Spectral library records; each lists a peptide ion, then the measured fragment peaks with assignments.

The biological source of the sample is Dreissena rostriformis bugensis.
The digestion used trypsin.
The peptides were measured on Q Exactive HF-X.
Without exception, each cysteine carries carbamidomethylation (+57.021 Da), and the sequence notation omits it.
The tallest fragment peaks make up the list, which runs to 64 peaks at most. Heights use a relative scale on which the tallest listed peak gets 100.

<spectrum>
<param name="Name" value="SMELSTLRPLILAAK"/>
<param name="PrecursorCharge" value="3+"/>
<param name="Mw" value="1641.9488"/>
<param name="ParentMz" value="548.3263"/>
<mz>104.05 110.07 120.08 129.10 130.09 136.08 143.07 143.08 143.12 147.11 171.11 175.12 186.12 187.14 191.08 197.13 200.14 201.12 204.13 213.81 215.14 217.13 218.15 219.08 233.10 243.13 245.13 261.09 289.19 294.18 315.16 316.17 348.12 369.21 400.26 402.27 409.78 429.25 463.28 479.30 497.31 497.84 591.88 610.39 648.43 648.92 681.43 700.40 703.93 704.45 712.95 781.49 828.50 829.49 880.43 894.57 925.55 1023.61 1136.69 1182.74 1207.73 1208.75 1250.76 1278.77</mz>
<intensity>8 5 11 25 15 10 5 81 21 26 6 5 4 9 63 5 4 7 14 5 13 45 14 17 4 5 30 5 11 7 5 36 7 9 7 8 6 10 48 8 100 4 10 17 14 11 45 4 4 4 30 10 25 10 4 10 8 10 6 4 7 7 6 7</intensity>
<label>"imm. M" "" "" "y1-H2O" "y1-NH3" "" "" "" "" "y1" "" "" "" "" "a2" "" "y2-H2O" "y2-NH3" "" "" "" "" "y2" "b2" "" "" "" "" "y3" "" "" "" "b3" "" "" "y4" "" "" "" "" "" "y9^2" "y11^2" "" "y12^2" "" "" "" "y13-H2O^2" "" "y13^2" "" "" "" "" "" "" "" "" "y11" "" "" "" ""</label>
</spectrum>
Probability correct: 0.99

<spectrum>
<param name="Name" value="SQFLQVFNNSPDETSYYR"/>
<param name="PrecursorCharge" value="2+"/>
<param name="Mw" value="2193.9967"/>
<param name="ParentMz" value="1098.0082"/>
<mz>101.07 105.07 112.49 120.08 126.06 129.10 136.08 138.05 145.05 145.93 168.07 175.12 186.08 204.09 216.10 227.10 233.16 242.15 261.16 275.71 294.15 338.18 345.16 363.17 373.21 389.22 410.32 410.39 448.25 476.25 488.29 501.25 555.31 587.28 588.27 604.31 619.31 689.33 690.30 703.38 818.37 851.40 870.70 1012.51 1030.44 1031.46 1083.56 1117.47 1231.52 1328.53 1345.56 1475.60 1492.64 1542.67 1591.71 1592.68 1721.77</mz>
<intensity>12 6 6 18 11 12 9 22 8 6 16 16 12 29 100 9 13 8 17 6 9 16 10 86 10 25 8 14 8 27 11 14 13 8 10 15 18 22 8 13 36 7 8 8 60 31 9 43 24 18 38 10 57 9 21 25 10</intensity>
<label>"imm. Q" "" "" "imm. F" "" "" "imm. Y" "" "" "" "" "y1" "" "" "b2" "" "internal-FL-CO" "internal-LQ" "internal-FL" "" "" "y2" "b3-H2O" "b3" "" "internal-QFL" "" "" "a4" "b4" "internal-FLQV" "y3" "" "b5-NH3" "y4" "b5" "" "y5" "" "b6" "y6" "" "" "" "y8" "" "" "y9" "y10" "y11-NH3" "y11" "y12-NH3" "y12" "" "y13" "" ""</label>
</spectrum>
Probability correct: 0.99

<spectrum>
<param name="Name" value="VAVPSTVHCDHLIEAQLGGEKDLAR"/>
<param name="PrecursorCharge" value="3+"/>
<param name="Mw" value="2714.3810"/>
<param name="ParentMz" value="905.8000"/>
<mz>129.10 143.12 171.11 175.12 204.09 210.03 225.16 268.13 270.18 348.19 359.24 373.18 410.44 423.23 468.20 479.77 510.24 517.23 524.24 580.78 602.36 645.31 680.82 681.32 688.01 744.85 788.43 797.32 810.07 810.41 816.07 845.44 847.46 849.11 863.43 879.44 883.46 889.41 897.43 897.92 934.39 935.38 954.49 958.53 962.99 963.47 1031.51 1047.48 1048.46 1081.03 1081.55 1086.60 1132.09 1157.62 1160.55 1166.57 1175.58 1215.11 1223.61 1286.68 1399.76 1512.82 1649.91 2649.72</mz>
<intensity>10 20 100 17 10 9 18 10 17 8 26 8 8 8 11 7 7 7 20 9 15 15 12 14 12 25 15 13 9 15 55 70 7 10 14 9 7 9 7 7 8 8 7 30 14 9 37 10 7 11 7 11 8 16 10 7 9 20 82 25 14 8 7 8</intensity>
<label>"" "a2" "b2" "y1" "" "" "" "" "b3" "" "y3" "" "" "y8^2" "" "y9^2" "" "" "" "" "y5" "" "" "" "" "" "y7" "" "" "" "" "y8" "" "y23^3" "" "b16^2" "" "" "" "" "" "" "" "y9" "y17^2" "" "y18^2" "" "" "y19^2" "" "y10" "" "y11" "" "y21-NH3^2" "" "y22-NH3^2" "y22^2" "y12" "y13" "y14" "y15" ""</label>
</spectrum>
Probability correct: 0.99